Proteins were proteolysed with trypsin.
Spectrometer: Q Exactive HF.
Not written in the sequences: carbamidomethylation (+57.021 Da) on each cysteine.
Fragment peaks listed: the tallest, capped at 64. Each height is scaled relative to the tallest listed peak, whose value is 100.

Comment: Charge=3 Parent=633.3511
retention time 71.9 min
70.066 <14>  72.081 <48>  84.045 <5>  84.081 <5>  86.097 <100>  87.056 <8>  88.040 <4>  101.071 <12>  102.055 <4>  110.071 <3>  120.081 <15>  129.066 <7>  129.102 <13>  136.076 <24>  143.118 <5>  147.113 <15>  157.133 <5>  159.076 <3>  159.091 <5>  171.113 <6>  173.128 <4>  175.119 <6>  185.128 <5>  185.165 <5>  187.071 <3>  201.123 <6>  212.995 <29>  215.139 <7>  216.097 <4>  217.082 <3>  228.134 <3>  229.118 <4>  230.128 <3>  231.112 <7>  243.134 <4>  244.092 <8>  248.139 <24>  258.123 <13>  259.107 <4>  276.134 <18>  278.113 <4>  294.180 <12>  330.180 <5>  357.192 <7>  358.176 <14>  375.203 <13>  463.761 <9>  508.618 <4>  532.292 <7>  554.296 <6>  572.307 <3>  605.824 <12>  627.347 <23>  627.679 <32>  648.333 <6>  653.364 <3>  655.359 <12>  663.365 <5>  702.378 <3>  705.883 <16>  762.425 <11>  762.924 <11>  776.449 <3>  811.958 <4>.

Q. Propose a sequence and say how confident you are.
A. QFVLTVFHPTRPNVSR (99%)

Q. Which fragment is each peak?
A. 70.066 is imm(P) | 72.081 is imm(V) | 84.045 is imm(Q-NH3) | 86.097 is imm(L/I) | 87.056 is imm(N) | 101.071 is a1 | 110.071 is imm(H) | 120.081 is imm(F) | 173.128 is TV-CO internal | 175.119 is y1 | 201.123 is TV internal | 215.139 is LT internal | 248.139 is a2 | 258.123 is b2-H2O | 259.107 is b2-NH3 | 276.134 is b2 | 357.192 is b3-H2O | 358.176 is b3-NH3 | 375.203 is b3 | 463.761 is y8^2+ | 508.618 is y13^3+ | 532.292 is y9^2+ | 605.824 is y10^2+ | 627.347 is parent-H2O^3+ | 627.679 is parent-NH3^3+ | 655.359 is y11^2+ | 705.883 is y12^2+ | 762.425 is y13^2+ | 762.924 is y13^2+ isotope | 811.958 is y14^2+